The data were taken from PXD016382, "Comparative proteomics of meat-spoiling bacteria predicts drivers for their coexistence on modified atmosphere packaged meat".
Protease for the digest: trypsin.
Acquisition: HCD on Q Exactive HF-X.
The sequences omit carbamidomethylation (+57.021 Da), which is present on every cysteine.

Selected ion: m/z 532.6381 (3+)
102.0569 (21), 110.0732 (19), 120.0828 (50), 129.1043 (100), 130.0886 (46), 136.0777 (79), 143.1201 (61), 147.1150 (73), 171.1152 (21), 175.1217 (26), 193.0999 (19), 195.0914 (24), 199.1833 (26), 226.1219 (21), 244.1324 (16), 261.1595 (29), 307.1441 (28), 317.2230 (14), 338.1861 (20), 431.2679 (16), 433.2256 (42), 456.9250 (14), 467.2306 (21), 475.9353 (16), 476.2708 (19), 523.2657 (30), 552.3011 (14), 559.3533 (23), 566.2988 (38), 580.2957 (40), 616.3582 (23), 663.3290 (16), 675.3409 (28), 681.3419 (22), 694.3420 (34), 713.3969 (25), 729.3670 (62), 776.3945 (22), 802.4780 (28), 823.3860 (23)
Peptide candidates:
1. GLGHTGGTIDKLEAVK (prob. 99%)
Molecular formula: C69H118N20O23
Calculated mass: 1594.8679 Da
Intensity explained: 50%
Backbone bonds with an ion: 10 of 15
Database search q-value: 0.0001
Neutral mass: 1594.892 Da
Stretches of unproven order: G1-L2, T5-G6, D10-K11, L12-E13, A14-V15
Identified fragments:
- 147.1150: y1
- 317.2230: y3
- 559.3533: y5
- 802.4780: y7
- 616.3582: y12++
- 456.9250: y13+++
- 713.3969: y14++
- 475.9353: y14+++
- 171.1152: b2
- 523.2657: b6
- 580.2957: b7
- 681.3419: b8
- 129.1043: y1-H2O
- 130.0886: y1-NH3
- 663.3290: b8-H2O
- 143.1201: a2
- 552.3011: a7
- 102.0569: imm E
- 110.0732: imm H
- 476.2708: y14+++ iso1
Probable second peptide in the scan: REFFNETDEAVNK (3+), giving y2 261.1595, y4 431.2679, b3 433.2256, y6 675.3409, b5 694.3420, y7 776.3945, b6 823.3860